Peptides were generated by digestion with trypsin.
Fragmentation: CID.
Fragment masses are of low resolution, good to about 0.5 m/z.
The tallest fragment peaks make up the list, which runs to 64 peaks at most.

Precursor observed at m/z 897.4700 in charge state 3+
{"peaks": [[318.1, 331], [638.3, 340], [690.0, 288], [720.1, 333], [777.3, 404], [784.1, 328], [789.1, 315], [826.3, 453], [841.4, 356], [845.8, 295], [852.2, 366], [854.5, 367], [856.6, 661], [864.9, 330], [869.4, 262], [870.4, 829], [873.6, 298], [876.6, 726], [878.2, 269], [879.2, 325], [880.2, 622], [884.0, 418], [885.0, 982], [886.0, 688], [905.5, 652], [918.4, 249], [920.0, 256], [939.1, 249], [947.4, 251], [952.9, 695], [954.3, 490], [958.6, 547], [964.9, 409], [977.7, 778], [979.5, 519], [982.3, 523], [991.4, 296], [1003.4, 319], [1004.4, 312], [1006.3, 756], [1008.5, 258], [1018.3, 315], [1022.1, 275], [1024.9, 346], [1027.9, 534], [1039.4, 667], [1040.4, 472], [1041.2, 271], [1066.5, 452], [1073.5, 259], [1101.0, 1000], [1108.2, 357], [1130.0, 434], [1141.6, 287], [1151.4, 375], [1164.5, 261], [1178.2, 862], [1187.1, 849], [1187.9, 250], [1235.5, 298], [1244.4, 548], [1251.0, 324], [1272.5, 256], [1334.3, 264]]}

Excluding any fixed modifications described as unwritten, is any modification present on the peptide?
The answer is no.

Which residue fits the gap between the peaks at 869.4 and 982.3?
A residue mass of 113.1, that of leucine or isoleucine (L/I), matches the observed gap of 112.9.

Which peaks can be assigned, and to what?
318.1 is y3+ +NGK, 869.4 is y8+, 982.3 is y9+ +L, 720.1 is y14++, 878.2 is y17++ +CLV, 879.2 is b8+, 1027.9 is b20++, 1101.0 is b21++ +F, 1151.4 is b22++ +T, 1187.1 is b23++ +A, 1244.4 is b24++ +N, 1272.5 is b25++ +G, 918.4 is b9-H2O+, 845.8 is b17-H2O++, 826.3 is y16++ or b16++, 1039.4 is y10+ or b10+, 1235.5 is b24-NH3++ or b24-H2O++

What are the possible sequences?
ISHTDLVIGCLVDLATGLMTFTANGK (prob. 0.99)

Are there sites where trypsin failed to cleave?
None present.